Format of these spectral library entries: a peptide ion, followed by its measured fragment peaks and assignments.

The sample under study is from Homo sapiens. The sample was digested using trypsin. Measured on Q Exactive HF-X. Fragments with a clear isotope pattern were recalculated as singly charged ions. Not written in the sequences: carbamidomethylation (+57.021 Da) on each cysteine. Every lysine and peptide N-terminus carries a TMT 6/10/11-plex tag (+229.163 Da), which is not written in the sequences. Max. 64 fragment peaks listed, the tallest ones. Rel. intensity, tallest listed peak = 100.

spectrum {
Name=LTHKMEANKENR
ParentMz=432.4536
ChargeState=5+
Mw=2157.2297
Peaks
- [101.071] 4
- [102.055] 6 immonium E
- [110.071] 28 immonium H
- [155.082] 5
- [157.126] 5
- [175.119] 8 y1
- [176.160] 4
- [188.160] 5
- [208.953] 13
- [210.950] 17
- [230.170] 100 intact tag
- [289.162] 5 y2
- [313.244] 7
- [316.926] 5
- [320.919] 3
- [330.271] 9
- [334.936] 15
- [334.982] 4
- [343.255] 8 b1
- [376.276] 28
- [400.276] 3
- [426.291] 3 b2-H2O
- [444.303] 20 b2
- [447.313] 16
- [453.276] 5
- [553.366] 17 a3
- [558.346] 5
- [576.356] 8
- [581.362] 11 b3
- [864.539] 8
- [910.625] 5 a4
- [933.614] 6
- [938.619] 8 b4
- [960.542] 9 y6
- [973.625] 4
- [990.636] 14
- [995.616] 3
- [1075.681] 8
- [1086.648] 16
- [1089.586] 8 y7
- [1103.677] 30
- [1105.661] 12
- [1129.689] 14
- [1146.718] 58
- [1157.686] 9
- [1174.712] 45
- [1198.700] 5 b6
- [1220.626] 11 y8
- [1271.765] 11
- [1312.792] 5
- [1323.762] 5
- [1330.803] 11
- [1340.786] 43
- [1358.801] 16
- [1375.824] 23
- [1421.759] 3
- [1486.856] 8
- [1577.884] 11 y9
- [1584.856] 4
- [1591.013] 7
- [1657.125] 3
- [1727.992] 7
- [1729.167] 7
- [2003.267] 18
}
Probability correct: 0.99

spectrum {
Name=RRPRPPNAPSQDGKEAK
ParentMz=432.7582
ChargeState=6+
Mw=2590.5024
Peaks
- [101.071] 9 immonium Q
- [102.055] 7 immonium E
- [155.082] 8
- [157.126] 10
- [175.119] 7
- [176.160] 4
- [188.160] 6
- [208.953] 4
- [210.504] 5
- [210.950] 6
- [230.170] 88 intact tag
- [271.688] 5 b2++
- [313.244] 9
- [316.926] 7
- [330.270] 5
- [334.936] 7
- [376.276] 51 y1
- [447.313] 29 y2
- [453.276] 7
- [485.289] 5
- [496.292] 6 b11+++
- [530.314] 4 internal DGK
- [556.331] 6
- [558.346] 11 y3-H2O
- [576.356] 12 y3
- [707.373] 4
- [833.507] 5
- [864.499] 51
- [933.613] 14 y4
- [948.534] 5
- [972.623] 5
- [990.635] 34 y5
- [999.573] 4 b14-H2O++
- [1059.653] 5
- [1075.679] 14 a7
- [1086.648] 29 b7-NH3
- [1103.674] 62 b7
- [1105.661] 27 y6
- [1129.690] 21
- [1146.717] 100 a8
- [1157.686] 21 b8-NH3
- [1174.712] 85 b8
- [1243.769] 4 a9
- [1254.738] 5 b9-NH3
- [1271.764] 21 b9
- [1295.763] 3
- [1312.792] 8
- [1323.758] 13
- [1330.802] 19 a10
- [1340.785] 91 b10-H2O
- [1357.812] 3
- [1358.801] 28 b10
- [1375.823] 44
- [1437.904] 4
- [1458.854] 7
- [1487.854] 4
- [1508.944] 5
- [1584.858] 8 b12-NH3
- [1641.880] 3 b13-NH3
- [1657.121] 8
- [1729.164] 25
- [1953.126] 6
- [1971.146] 7
- [2016.159] 3 b14
}
Probability correct: 0.99